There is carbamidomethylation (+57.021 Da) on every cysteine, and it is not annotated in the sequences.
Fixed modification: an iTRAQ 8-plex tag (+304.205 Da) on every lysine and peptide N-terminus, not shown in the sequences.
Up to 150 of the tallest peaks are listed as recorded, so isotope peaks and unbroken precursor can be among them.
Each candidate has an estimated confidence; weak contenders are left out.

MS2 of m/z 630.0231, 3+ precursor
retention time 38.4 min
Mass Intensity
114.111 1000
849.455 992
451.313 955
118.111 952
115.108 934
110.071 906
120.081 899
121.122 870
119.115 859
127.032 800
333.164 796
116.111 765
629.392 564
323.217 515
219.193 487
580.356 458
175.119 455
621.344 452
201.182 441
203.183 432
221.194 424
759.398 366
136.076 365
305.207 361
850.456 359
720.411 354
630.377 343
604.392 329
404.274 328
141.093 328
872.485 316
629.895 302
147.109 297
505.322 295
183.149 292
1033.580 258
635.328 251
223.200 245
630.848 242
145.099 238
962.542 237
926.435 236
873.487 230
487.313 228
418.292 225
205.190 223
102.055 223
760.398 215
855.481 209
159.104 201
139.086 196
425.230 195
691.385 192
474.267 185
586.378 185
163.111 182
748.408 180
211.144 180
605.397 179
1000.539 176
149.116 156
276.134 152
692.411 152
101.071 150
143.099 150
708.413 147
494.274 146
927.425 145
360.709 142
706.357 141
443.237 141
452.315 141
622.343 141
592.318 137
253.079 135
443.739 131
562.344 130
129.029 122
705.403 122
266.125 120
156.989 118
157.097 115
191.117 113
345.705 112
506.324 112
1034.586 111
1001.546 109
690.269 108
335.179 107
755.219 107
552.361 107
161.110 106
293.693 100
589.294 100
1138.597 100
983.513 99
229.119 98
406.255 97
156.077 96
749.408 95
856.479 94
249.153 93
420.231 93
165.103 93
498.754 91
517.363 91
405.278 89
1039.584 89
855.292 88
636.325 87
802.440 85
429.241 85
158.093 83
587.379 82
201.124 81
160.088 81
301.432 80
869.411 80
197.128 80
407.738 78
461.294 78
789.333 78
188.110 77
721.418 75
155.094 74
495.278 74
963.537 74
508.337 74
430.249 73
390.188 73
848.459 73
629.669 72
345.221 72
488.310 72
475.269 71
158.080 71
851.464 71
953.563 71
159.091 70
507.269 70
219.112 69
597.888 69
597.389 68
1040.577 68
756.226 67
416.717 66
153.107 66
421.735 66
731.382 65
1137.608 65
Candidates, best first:
1) TTNVEIAFQEK	99%
Precursor mass error: -4.7 ppm; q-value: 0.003; Organism: Penaeus vannamei; Cleavage: one end was not made by the enzyme; Residues whose order the peaks leave open: none
Identified fragments: y1 at 451.313, y2 at 580.356, y3 at 708.413, y4 at 855.481, y6 at 1039.584, y9^2 at 691.385, b1 at 406.255, b3 at 621.344, b4 at 720.411, b5 at 849.455, b6 at 962.542, b7 at 1033.580, y2-H2O at 562.344, y3-H2O^2 at 345.705, imm(Q) at 101.071, imm(E) at 102.055, intact tag at 305.207, reporter ion at 114.111, reporter ion at 115.108, reporter ion at 116.111, reporter ion at 118.111, reporter ion at 119.115, reporter ion at 121.122, y1 M+1 at 452.315, b3 M+1 at 622.343, b4 M+1 at 721.418, b5 M+1 at 850.456, b5 M+2 at 851.464, y4 M+1 at 856.479, b7 M+1 at 1034.586

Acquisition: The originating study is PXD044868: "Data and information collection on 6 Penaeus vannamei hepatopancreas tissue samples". Taxon: Penaeus vannamei. Experimental condition: material: hepatopancreas; treatment: white spot syndrome virus infection; time: 12 h post infection. Proteins were subjected to digestion with trypsin. Acquired on Q Exactive HF.